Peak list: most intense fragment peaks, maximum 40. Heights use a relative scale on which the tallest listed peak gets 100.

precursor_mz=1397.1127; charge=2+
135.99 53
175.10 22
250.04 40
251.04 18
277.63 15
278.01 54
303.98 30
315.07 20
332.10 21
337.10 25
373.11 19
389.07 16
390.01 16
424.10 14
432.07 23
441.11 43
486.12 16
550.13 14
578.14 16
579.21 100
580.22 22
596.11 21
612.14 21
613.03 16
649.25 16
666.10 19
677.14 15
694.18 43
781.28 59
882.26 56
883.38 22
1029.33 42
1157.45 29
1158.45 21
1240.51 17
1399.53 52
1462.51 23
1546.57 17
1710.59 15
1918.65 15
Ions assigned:
y1 175.10
y2 303.98
y3 432.07
y4 579.21
y5 694.18
y6 781.28
y7 882.26
y8 1029.33
y9 1157.45
y12 1462.51
y14 1710.59
b2 278.01
b3 441.11
b5 612.14
y5-NH3 677.14
b3-NH3 424.10
a2 250.04
imm. Y 135.99
y4 isotope 580.22
y7 isotope 883.38
y9 isotope 1158.45
Proposed peptide: NYYNGVTGVDTFGTM(ox)QFTSDFQER - 99%
Molecular formula: C122H173N31O43S
Calculated mass: 2792.2024 Da
Backbone bonds with an ion: 14 of 23
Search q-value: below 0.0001
Protein match: Nitrogenase protein alpha chain (nifD, O84929)
Protein positions: 96-119

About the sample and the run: In terms of species, the sample is from Trichodesmium erythraeum IMS101. Recorded for this sample: strain: IMS101. Enzyme used for proteolysis: trypsin. The instrument was Orbitrap Fusion. Fragment tolerance: 0.5 m/z.